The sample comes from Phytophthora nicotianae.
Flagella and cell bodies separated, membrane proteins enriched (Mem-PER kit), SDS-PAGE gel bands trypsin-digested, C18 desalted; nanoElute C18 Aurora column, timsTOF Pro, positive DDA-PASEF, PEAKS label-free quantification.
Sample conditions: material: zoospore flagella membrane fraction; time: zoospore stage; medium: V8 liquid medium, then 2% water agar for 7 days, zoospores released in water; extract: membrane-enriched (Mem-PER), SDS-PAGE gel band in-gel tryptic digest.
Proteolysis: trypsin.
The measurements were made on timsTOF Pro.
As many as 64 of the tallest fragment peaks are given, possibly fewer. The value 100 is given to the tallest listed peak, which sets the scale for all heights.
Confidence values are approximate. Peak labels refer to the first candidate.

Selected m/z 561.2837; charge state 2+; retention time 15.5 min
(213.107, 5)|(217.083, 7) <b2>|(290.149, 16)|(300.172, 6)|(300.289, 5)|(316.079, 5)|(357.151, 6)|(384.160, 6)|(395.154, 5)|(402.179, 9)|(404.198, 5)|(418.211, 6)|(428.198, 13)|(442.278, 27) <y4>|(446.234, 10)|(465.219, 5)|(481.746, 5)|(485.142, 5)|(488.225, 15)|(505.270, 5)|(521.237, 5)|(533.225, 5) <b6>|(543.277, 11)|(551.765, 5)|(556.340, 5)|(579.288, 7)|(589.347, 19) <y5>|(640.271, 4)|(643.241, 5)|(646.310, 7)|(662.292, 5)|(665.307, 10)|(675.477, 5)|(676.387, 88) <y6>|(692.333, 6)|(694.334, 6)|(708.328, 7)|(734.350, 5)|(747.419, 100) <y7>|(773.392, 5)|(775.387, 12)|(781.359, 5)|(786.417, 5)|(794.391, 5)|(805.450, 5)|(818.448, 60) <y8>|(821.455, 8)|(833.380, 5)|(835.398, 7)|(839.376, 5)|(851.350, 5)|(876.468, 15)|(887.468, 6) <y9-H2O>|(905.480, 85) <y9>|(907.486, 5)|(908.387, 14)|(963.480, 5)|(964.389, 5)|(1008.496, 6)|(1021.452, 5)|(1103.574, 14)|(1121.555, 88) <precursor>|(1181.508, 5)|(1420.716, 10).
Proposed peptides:
- SESAASFPVAR - very strong, 99%
Molecular formula: C48H76N14O17 | Precursor mass error: +1.4 ppm | Bond coverage: 6 of 10 | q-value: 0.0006 | Neutral mass: 1120.553 Da | Order taken from the database: S1-E2, P8-R11